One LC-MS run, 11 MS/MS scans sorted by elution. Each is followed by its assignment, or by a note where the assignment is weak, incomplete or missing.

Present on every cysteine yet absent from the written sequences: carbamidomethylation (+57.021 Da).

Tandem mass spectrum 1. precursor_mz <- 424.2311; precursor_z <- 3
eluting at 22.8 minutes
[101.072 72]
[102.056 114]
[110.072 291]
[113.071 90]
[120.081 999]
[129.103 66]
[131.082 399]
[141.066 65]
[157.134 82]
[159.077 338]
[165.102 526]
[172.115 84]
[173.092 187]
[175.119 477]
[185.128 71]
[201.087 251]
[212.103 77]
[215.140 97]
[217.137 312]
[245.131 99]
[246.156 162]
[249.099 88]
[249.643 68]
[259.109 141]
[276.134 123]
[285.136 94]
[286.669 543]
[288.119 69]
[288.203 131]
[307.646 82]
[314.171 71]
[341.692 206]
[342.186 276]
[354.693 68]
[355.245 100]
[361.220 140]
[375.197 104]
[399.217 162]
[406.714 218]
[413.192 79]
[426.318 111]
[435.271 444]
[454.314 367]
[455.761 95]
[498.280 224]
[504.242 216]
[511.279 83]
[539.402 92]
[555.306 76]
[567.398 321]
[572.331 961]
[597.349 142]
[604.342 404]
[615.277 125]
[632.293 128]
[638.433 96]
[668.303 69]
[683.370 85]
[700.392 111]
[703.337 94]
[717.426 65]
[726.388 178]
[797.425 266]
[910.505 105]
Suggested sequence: ASAELAEVHSVR selected as M+2
Confidence: 0.90
Share of listed intensity explained: 28%
Fragment assignments:
m/z 175.119: y1
m/z 361.220: y3
m/z 498.280: y4
m/z 249.643: y4^2
m/z 597.349: y5
m/z 726.388: y6
m/z 797.425: y7
m/z 399.217: y7^2
m/z 910.505: y8
m/z 455.761: y8^2
m/z 159.077: b2
m/z 354.693: y6-H2O^2
m/z 511.279: y9-H2O^2
m/z 141.066: b2-H2O
m/z 212.103: b3-H2O
m/z 131.082: a2
m/z 288.119: int(SAE)
m/z 314.171: int(AEL)
m/z 102.056: immonium E
m/z 110.072: immonium H

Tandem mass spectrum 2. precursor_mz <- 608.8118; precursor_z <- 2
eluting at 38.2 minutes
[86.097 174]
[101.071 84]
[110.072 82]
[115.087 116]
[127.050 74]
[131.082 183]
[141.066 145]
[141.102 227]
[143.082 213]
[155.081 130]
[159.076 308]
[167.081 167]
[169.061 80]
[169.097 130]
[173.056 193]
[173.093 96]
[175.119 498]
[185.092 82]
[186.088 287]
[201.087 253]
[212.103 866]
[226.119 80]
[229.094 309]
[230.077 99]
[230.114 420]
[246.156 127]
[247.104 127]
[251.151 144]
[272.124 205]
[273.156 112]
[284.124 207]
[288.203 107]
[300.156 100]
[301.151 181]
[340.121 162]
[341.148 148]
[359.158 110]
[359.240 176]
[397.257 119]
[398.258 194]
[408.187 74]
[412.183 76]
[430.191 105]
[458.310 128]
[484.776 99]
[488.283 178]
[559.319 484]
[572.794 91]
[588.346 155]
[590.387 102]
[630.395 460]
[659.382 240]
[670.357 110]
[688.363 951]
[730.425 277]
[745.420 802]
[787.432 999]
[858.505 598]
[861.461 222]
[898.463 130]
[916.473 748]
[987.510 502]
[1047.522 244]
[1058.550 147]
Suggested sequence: APGEMAAALASAR selected as M+1
Confidence: 0.99
Share of listed intensity explained: 16%
Fragment assignments:
m/z 175.119: y1
m/z 246.156: y2
m/z 588.346: y6
m/z 659.382: y7
m/z 730.425: y8
m/z 861.461: y9
m/z 1047.522: y11
m/z 572.794: y12^2
m/z 169.097: b2
m/z 226.119: b3
m/z 141.102: a2
m/z 86.097: immonium L/I

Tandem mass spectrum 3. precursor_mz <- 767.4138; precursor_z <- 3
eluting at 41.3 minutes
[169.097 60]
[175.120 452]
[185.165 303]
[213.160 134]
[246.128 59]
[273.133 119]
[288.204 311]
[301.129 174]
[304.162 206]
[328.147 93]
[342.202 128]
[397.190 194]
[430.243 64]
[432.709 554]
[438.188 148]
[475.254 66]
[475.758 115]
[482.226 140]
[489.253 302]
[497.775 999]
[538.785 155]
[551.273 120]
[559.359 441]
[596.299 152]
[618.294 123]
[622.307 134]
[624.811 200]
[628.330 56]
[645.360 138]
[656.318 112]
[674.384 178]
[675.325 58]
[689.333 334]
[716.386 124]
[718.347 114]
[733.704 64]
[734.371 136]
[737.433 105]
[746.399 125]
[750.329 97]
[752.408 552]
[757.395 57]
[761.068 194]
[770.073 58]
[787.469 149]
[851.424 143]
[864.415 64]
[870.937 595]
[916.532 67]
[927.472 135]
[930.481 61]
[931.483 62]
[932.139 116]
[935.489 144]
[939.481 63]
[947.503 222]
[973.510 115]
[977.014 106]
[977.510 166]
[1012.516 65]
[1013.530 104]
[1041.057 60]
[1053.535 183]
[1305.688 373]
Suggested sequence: TTARPRPVDTGSLCLDLVATR selected as M+1
Confidence: 0.99
Share of listed intensity explained: 46%
Fragment assignments:
m/z 175.120: y1
m/z 559.359: y5
m/z 674.384: y6
m/z 787.469: y7
m/z 947.503: y8
m/z 1305.688: y12
m/z 935.489: y17^2
m/z 1013.530: y18^2
m/z 430.243: b4
m/z 342.202: b6^2
m/z 497.775: b9^2
m/z 870.937: b16^2
m/z 927.472: b17^2
m/z 977.014: b18^2
m/z 930.481: y8-NH3
m/z 977.510: b9-NH3
m/z 489.253: b9-NH3^2
m/z 761.068: prec-H2O^3
m/z 185.165: int(LV-CO)
m/z 213.160: int(LV)
m/z 931.483: y8-NH3 iso1

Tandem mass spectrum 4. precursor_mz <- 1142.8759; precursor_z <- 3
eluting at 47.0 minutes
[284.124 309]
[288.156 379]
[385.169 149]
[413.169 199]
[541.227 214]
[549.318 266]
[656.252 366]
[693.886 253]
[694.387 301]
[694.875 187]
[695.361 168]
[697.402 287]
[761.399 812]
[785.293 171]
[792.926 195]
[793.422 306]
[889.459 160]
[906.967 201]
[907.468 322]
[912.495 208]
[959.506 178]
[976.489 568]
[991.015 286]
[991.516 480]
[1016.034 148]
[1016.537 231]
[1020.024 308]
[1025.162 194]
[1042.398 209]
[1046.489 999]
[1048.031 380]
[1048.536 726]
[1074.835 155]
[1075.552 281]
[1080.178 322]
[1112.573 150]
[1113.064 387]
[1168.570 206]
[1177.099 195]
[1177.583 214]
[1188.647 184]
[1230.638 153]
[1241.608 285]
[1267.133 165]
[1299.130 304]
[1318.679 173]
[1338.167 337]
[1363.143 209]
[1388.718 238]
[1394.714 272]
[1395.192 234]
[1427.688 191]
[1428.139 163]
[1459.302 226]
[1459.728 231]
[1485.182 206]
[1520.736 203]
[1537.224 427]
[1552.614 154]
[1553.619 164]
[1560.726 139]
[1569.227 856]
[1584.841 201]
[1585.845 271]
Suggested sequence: SVTPADEQDEQEGGPAGGN(+0.98)PVAELVSQPDKVM(+15.99)R selected as M+2
Confidence: 0.60
Could also be: SVTPADEQDEQ(+0.98)EGGPAGGNPVAELVSQPDKVM(+15.99)R selected as M+2 [0.25]
Fragment assignments, assuming the first:
m/z 549.318: y4
m/z 761.399: y6
m/z 889.459: y7
m/z 976.489: y8
m/z 1075.552: y9
m/z 1188.647: y10
m/z 1388.718: y12
m/z 694.875: y12^2
m/z 1584.841: y14
m/z 792.926: y14^2
m/z 907.468: y17^2
m/z 991.516: y19^2
m/z 1020.024: y20^2
m/z 1048.536: y21^2
m/z 1113.064: y22^2
m/z 1177.099: y23^2
m/z 1241.608: y24^2
m/z 1299.130: y25^2
m/z 1363.143: y26^2
m/z 1427.688: y27^2
m/z 1485.182: y28^2
m/z 1569.227: y30^2
m/z 1046.489: y30^3
m/z 1080.178: y31^3
m/z 288.156: b3
m/z 697.402: y6-CH4SO
m/z 912.495: y8-CH4SO
m/z 959.506: y19-CH4SO^2
m/z 1016.537: y21-CH4SO^2
m/z 1168.570: y23-NH3^2
m/z 1537.224: y30-CH4SO^2
m/z 1560.726: y30-NH3^2
m/z 284.124: int(PAD)
m/z 413.169: int(PADE)
m/z 541.227: int(PADEQ)
m/z 656.252: int(PADEQD)
m/z 793.422: y14^2 iso1
m/z 1585.845: y14 iso1

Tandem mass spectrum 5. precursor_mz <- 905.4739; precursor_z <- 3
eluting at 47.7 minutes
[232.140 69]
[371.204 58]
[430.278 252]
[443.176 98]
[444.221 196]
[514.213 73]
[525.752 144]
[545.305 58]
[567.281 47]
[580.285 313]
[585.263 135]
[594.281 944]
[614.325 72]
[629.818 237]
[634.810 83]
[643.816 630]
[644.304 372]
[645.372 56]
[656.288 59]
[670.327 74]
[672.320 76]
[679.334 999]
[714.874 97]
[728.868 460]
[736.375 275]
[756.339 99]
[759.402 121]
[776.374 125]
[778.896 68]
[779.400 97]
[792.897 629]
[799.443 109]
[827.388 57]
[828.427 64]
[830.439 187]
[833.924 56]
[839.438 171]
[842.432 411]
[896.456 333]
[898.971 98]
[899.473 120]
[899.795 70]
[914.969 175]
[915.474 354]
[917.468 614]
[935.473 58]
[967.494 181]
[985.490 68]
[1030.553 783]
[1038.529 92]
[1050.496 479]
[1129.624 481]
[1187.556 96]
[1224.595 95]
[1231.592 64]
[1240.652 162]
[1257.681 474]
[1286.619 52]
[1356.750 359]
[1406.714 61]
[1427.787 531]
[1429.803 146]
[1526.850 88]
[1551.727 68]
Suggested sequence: VRDHLDAGADHVAVQVISADVDLAAR selected as M+1
Confidence: 0.99
Share of listed intensity explained: 70%
Fragment assignments:
m/z 430.278: y4
m/z 545.305: y5
m/z 759.402: y7
m/z 830.439: y8
m/z 917.468: y9
m/z 1030.553: y10
m/z 1129.624: y11
m/z 1257.681: y12
m/z 1356.750: y13
m/z 1427.787: y14
m/z 1526.850: y15
m/z 371.204: b3
m/z 736.375: b6
m/z 935.473: b9
m/z 1050.496: b10
m/z 525.752: b10^2
m/z 1187.556: b11
m/z 594.281: b11^2
m/z 1286.619: b12
m/z 643.816: b12^2
m/z 679.334: b13^2
m/z 728.868: b14^2
m/z 792.897: b15^2
m/z 842.432: b16^2
m/z 898.971: b17^2
m/z 1240.652: y12-NH3
m/z 1038.529: y21-NH3^2
m/z 634.810: b12-H2O^2
m/z 670.327: b13-H2O^2
m/z 833.924: b16-NH3^2
m/z 899.473: b17^2 iso1

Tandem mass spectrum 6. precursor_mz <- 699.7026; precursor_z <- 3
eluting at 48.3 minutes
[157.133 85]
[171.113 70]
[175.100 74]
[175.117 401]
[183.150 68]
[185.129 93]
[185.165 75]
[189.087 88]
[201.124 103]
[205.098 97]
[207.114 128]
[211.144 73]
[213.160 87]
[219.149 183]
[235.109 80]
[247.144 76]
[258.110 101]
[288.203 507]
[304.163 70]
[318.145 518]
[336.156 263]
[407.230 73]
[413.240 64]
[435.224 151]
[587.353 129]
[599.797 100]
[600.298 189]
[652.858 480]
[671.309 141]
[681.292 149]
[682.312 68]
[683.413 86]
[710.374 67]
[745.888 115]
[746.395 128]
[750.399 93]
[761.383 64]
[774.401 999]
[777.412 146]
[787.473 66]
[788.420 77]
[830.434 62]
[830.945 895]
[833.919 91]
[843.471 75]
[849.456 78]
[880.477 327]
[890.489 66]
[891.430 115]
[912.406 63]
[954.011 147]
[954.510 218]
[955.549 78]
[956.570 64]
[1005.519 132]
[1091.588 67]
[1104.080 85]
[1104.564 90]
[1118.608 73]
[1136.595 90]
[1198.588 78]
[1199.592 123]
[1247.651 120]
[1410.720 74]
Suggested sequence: STFVIGADGRIEVAQYNVR selected as M+2
Confidence: 0.99
Share of listed intensity explained: 58%
Fragment assignments:
m/z 175.117: y1
m/z 750.399: y6
m/z 849.456: y7
m/z 1091.588: y9
m/z 652.858: y11^2
m/z 710.374: y12^2
m/z 745.888: y13^2
m/z 774.401: y14^2
m/z 830.945: y15^2
m/z 880.477: y16^2
m/z 954.011: y17^2
m/z 189.087: b2
m/z 336.156: b3
m/z 435.224: b4
m/z 318.145: b3-H2O
m/z 407.230: a4
m/z 171.113: int(IG)
m/z 185.165: int(VI-CO)
m/z 213.160: int(VI)
m/z 219.149: int(FV-CO)
m/z 247.144: int(FV)
m/z 413.240: int(IEVA)
m/z 746.395: y13^2 iso1
m/z 954.510: y17^2 iso1

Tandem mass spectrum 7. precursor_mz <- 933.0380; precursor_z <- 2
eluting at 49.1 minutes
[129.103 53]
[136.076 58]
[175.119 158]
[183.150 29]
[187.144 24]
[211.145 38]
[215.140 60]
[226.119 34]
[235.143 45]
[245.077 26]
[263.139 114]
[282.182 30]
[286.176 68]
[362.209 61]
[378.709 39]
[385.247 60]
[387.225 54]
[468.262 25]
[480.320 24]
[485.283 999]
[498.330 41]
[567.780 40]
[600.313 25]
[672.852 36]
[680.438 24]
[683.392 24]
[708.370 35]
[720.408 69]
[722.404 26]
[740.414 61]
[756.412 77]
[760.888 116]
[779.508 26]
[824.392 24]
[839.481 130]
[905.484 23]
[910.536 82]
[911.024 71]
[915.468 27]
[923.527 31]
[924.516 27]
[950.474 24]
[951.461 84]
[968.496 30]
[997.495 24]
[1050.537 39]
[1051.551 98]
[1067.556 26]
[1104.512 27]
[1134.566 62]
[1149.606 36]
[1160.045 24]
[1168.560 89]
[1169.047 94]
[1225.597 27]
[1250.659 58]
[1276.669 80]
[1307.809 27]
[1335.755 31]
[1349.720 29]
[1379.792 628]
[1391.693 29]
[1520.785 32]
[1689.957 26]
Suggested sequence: TLAVLVTVVPDRDPAAAR selected as M+1
Confidence: 0.99
Share of listed intensity explained: 58%
Fragment assignments:
m/z 175.119: y1
m/z 485.283: y5
m/z 600.313: y6
m/z 756.412: y7
m/z 968.496: y9
m/z 1067.556: y10
m/z 740.414: y14^2
m/z 215.140: b2
m/z 286.176: b3
m/z 385.247: b4
m/z 498.330: b5
m/z 1379.792: b13
m/z 1689.957: b17
m/z 468.262: y5-NH3
m/z 950.474: y9-H2O
m/z 951.461: y9-NH3
m/z 1050.537: y10-NH3
m/z 1149.606: y11-NH3
m/z 1250.659: y12-NH3
m/z 1349.720: y13-NH3
m/z 480.320: b5-H2O
m/z 680.438: b7-H2O
m/z 779.508: b8-H2O
m/z 187.144: a2
m/z 923.527: prec-H2O^2

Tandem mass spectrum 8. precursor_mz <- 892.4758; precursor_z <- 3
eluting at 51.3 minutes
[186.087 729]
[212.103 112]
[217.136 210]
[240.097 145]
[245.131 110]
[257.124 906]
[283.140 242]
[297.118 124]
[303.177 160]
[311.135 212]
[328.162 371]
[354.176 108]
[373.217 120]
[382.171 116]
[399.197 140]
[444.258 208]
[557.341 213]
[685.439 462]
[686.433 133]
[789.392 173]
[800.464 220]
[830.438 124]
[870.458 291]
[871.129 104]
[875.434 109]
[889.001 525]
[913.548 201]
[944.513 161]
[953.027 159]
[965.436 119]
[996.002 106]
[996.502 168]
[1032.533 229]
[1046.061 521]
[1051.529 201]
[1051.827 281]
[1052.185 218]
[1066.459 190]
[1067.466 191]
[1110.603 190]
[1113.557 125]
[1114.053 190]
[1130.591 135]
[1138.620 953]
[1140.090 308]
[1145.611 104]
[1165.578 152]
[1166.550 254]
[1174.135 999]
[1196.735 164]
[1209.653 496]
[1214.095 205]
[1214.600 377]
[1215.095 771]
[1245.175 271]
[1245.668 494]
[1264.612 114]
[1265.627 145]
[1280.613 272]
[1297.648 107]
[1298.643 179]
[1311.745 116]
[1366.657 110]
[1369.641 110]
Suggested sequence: ANAAAGQWQPRPDDLAVLDKIAPTR selected as M+1
Confidence: 0.99
Share of listed intensity explained: 54%
Fragment assignments:
m/z 373.217: y3
m/z 444.258: y4
m/z 557.341: y5
m/z 685.439: y6
m/z 800.464: y7
m/z 913.548: y8
m/z 1196.735: y11
m/z 1311.745: y12
m/z 889.001: y16^2
m/z 953.027: y17^2
m/z 1046.061: y18^2
m/z 1138.620: y20^2
m/z 1174.135: y21^2
m/z 1209.653: y22^2
m/z 1245.175: y23^2
m/z 186.087: b2
m/z 257.124: b3
m/z 328.162: b4
m/z 399.197: b5
m/z 944.513: y17-NH3^2
m/z 240.097: b3-NH3
m/z 311.135: b4-NH3
m/z 382.171: b5-NH3
m/z 1245.668: y23^2 iso1

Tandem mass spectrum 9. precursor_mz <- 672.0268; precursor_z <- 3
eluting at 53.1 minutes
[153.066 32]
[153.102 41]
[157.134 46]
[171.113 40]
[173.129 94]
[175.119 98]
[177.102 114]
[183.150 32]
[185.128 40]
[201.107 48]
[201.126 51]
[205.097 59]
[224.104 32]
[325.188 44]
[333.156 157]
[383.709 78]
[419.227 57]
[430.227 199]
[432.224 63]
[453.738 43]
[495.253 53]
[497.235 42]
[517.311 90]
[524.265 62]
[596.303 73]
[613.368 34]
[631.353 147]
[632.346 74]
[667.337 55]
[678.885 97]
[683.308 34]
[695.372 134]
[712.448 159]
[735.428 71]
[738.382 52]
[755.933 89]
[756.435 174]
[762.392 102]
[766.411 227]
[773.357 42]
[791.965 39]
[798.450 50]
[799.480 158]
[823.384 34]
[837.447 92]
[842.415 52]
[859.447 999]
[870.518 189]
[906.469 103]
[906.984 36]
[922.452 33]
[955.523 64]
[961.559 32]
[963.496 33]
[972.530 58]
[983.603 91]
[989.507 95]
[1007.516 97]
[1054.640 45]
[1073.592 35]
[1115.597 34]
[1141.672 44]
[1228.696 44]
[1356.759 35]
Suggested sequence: VPAGVGDVAASTLPM(+15.99)N(+0.98)GLTAR
Confidence: 0.45
Could also be: VPAGVGDVAASTLPM(+15.99)NGLTAR selected as M+1 [0.40]; VPAGVGDVAASTLP(+15.99)MNGLTAR selected as M+1 [0.05]
Fragment assignments, assuming the first:
m/z 175.119: y1
m/z 517.311: y5
m/z 989.507: y9
m/z 495.253: y9^2
m/z 325.188: b4
m/z 596.303: b7
m/z 695.372: b8
m/z 766.411: b9
m/z 837.447: b10
m/z 906.469: b11-H2O
m/z 1007.516: b12-H2O
m/z 497.235: int(PAGVGD)

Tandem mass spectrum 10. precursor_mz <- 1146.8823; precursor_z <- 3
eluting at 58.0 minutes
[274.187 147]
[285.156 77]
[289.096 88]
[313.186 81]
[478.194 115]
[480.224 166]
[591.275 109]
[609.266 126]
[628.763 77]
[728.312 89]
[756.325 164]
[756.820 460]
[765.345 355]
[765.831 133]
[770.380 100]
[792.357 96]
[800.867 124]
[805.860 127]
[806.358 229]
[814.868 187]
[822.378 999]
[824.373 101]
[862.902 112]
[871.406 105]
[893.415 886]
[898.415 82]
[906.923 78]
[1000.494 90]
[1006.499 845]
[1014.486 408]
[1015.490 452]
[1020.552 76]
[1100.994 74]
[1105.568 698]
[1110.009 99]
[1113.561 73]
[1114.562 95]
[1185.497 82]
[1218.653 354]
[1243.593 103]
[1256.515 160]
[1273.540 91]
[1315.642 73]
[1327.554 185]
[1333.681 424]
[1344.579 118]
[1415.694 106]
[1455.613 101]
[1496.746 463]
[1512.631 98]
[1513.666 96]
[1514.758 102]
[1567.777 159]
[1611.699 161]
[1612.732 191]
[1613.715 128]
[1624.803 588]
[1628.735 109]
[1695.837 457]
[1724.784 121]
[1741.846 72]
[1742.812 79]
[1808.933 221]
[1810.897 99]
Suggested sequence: QCGSSQQAAHFAAQGVIAGAYDIVIAGGVESMSR selected as M+2
Confidence: 0.98
Share of listed intensity explained: 73%
Fragment assignments:
m/z 480.224: y4
m/z 609.266: y5
m/z 822.378: y8
m/z 893.415: y9
m/z 1006.499: y10
m/z 1105.568: y11
m/z 1218.653: y12
m/z 1333.681: y13
m/z 1496.746: y14
m/z 1567.777: y15
m/z 1624.803: y16
m/z 1695.837: y17
m/z 1808.933: y18
m/z 289.096: b2
m/z 1273.540: b12
m/z 1344.579: b13
m/z 1628.735: b16
m/z 814.868: b16^2
m/z 871.406: b17^2
m/z 906.923: b18^2
m/z 1110.009: b22^2
m/z 1256.515: b12-NH3
m/z 628.763: b12-NH3^2
m/z 1327.554: b13-NH3
m/z 1455.613: b14-NH3
m/z 728.312: b14-NH3^2
m/z 1512.631: b15-NH3
m/z 756.325: b15-H2O^2
m/z 756.820: b15-NH3^2
m/z 1611.699: b16-NH3
m/z 805.860: b16-H2O^2
m/z 806.358: b16-NH3^2
m/z 1724.784: b17-NH3
m/z 862.902: b17-NH3^2
m/z 898.415: b18-NH3^2
m/z 1100.994: b22-H2O^2
m/z 285.156: int(QGV)
m/z 313.186: int(IAGA)

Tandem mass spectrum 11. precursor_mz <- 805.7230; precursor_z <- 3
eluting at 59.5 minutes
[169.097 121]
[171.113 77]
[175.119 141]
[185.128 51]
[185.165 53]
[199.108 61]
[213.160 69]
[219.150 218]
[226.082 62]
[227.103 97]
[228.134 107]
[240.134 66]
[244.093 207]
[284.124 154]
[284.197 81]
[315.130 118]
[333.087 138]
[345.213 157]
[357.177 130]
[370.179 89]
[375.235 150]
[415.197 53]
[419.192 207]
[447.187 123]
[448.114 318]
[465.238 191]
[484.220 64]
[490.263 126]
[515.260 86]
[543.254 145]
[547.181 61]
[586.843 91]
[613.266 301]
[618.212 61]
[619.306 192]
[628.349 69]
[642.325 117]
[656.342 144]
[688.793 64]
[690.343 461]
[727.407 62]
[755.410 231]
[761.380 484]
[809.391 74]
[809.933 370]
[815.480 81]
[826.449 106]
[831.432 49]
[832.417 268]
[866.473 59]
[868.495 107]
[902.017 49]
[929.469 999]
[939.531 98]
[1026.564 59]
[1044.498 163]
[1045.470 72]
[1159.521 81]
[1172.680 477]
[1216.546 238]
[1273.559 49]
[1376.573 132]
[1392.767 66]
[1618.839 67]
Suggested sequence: LGADWIVIAVCGDDPAAAEDTVR selected as M+1
Confidence: 0.99
Share of listed intensity explained: 63%
Fragment assignments:
m/z 175.119: y1
m/z 375.235: y3
m/z 490.263: y4
m/z 619.306: y5
m/z 690.343: y6
m/z 761.380: y7
m/z 832.417: y8
m/z 929.469: y9
m/z 465.238: y9^2
m/z 1044.498: y10
m/z 1159.521: y11
m/z 1216.546: y12
m/z 1376.573: y13
m/z 688.793: y13^2
m/z 171.113: b2
m/z 357.177: b4
m/z 543.254: b5
m/z 656.342: b6
m/z 755.410: b7
m/z 868.495: b8
m/z 939.531: b9
m/z 515.260: a5
m/z 628.349: a6
m/z 169.097: int(PA)
m/z 185.128: int(IA)
m/z 185.165: int(IV-CO)
m/z 213.160: int(IV)
m/z 240.134: int(PAA)
m/z 244.093: int(GAD)
m/z 284.124: int(DPA)
m/z 284.197: int(VIA)
m/z 333.087: int(CGD)
m/z 415.197: int(DWI)
m/z 448.114: int(CGDD)

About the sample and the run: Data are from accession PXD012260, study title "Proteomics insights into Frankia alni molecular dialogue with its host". Sample source (organism): Frankia alni ACN14a. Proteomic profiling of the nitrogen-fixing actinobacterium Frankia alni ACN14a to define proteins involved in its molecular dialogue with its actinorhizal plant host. The digest was prepared with trypsin. Note that the instrument was Q Exactive.